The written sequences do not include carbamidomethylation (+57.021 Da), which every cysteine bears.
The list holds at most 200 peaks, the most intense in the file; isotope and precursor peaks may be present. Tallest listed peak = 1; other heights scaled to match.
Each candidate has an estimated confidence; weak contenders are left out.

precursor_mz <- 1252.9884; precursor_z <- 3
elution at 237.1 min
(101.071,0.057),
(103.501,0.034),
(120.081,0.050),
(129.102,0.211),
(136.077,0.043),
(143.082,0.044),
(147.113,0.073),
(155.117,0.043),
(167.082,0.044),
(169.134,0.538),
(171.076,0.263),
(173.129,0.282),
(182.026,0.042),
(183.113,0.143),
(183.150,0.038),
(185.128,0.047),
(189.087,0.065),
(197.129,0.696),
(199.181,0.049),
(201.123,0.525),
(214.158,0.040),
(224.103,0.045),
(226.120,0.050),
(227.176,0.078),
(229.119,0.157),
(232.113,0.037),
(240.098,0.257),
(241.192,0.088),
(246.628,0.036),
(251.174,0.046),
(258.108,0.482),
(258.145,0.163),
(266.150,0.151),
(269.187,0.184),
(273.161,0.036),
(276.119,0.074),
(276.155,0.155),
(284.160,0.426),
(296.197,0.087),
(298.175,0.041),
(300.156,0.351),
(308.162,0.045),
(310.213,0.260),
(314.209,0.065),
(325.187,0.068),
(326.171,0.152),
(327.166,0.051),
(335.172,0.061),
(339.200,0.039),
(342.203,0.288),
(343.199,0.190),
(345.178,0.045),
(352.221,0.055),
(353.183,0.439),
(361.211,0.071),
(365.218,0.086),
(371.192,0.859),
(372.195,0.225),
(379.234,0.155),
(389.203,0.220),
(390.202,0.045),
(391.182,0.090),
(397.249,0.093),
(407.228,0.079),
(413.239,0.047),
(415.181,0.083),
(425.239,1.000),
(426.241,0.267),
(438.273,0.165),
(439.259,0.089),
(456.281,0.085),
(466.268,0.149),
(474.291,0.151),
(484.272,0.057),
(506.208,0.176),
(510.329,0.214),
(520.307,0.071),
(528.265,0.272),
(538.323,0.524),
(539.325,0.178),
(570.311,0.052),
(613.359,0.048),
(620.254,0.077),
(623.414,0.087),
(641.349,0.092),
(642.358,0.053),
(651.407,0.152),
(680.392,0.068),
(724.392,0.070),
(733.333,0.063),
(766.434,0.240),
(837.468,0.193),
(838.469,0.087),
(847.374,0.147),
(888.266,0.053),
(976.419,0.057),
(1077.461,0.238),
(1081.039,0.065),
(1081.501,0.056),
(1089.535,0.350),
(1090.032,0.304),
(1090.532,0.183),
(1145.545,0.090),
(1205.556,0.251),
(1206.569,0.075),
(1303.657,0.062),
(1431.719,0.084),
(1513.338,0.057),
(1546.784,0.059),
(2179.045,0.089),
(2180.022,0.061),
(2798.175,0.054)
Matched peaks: 147.113 [y1 +K], 276.155 [y2 +E], 391.182 [y3 +D], 506.208 [y4 +D], 620.254 [y5 +N], 733.333 [y6 +L], 847.374 [y7 +N], 976.419 [y8 +E], 1077.461 [y9 +T], 1205.556 [y10 +K], 1431.719 [y12 +LL], 1546.784 [y13 +D], 1089.535 [y19++], 201.123 [b2 +IS], 389.203 [b4 +TS], 129.102 [y1-H2O], 258.145 [y2-H2O], 415.181 [y7-H2O++], 1081.039 [y19-NH3++], 183.113 [b2-H2O], 284.160 [b3-H2O], 371.192 [b4-H2O], 484.272 [b5-H2O], 680.392 [b7-H2O], 173.129 [a2], 258.108 [internal-STS-H2O], 276.119 [internal-STS], 298.175 [internal-SLP], 300.156 [internal-IDA], 310.213 [internal-LPV], 339.200 [internal-IQP], 342.203 [internal-LDL], 413.239 [internal-LIDA], 425.239 [internal-PVLD], 538.323 [internal-PVLDL], 651.407 [internal-PVLDLI], 101.071 [immonium Q], 136.077 [immonium Y], 372.195 [b4-H2O 13C], 426.241 [internal-PVLD 13C], 539.325 [internal-PVLDL 13C], 1090.032 [y19++ 13C], 1090.532 [y19++ 13C2], 1206.569 [y10 13C]
Plausible peptides:
  ISTSLPVLDLIDAIQPGSINYDLLKTENLNDDEK (0.90)
Formula: C165H270N40O59 | Calculated monoisotopic mass: 3755.9357 Da | Precursor error: +2.0 ppm | Matched intensity: 56% | Taxon: Homo sapiens

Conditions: Species: Homo sapiens. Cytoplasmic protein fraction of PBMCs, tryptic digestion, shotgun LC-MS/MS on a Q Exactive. Sample details: material: peripheral blood mononuclear cells; treatment: inflammatory stimulation; extract: cytoplasmic protein fraction; method: Q Exactive, shotgun LC-MS/MS. The digestion used trypsin. Fragmentation type: HCD.